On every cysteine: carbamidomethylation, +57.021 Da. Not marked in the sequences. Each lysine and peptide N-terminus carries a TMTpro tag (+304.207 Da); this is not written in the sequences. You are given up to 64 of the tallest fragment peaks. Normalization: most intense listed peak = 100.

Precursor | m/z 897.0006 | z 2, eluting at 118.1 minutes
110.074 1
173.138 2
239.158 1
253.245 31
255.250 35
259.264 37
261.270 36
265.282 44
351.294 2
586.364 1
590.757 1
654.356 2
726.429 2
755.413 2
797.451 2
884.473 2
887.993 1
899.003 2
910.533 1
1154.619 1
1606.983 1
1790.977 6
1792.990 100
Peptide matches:
1. FMATQIASGMK [0.90]
PTMs: only the fixed ones
Calculated monoisotopic mass: 1791.9872 Da
Precursor mass error: -0.3 ppm
Bond coverage: 5 of 10
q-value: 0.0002
Observed mass: 1791.987 Da
Residues whose order the peaks leave open: F1-A3, A7-S8, G9-K11
Peak labels:
ion	m/z
b3	654.356
b4	755.413
y5	797.451
precursor-H2O 2+	887.993
y6	910.533
b8	1154.619
precursor	1792.990

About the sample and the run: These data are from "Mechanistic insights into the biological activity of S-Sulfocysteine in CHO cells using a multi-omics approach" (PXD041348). organism=Cricetulus griseus. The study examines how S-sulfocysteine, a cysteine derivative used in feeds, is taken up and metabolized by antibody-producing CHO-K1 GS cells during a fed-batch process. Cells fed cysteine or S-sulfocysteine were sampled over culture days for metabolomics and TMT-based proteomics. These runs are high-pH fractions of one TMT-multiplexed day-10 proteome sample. The sample: run type: fraction series; strain: CHO-K1 GS; material: cells; extract: tryptic peptides, high pH reversed-phase fraction; fraction: fraction 4. Digestion was done with trypsin. For these measurements the instrument was timsTOF Pro.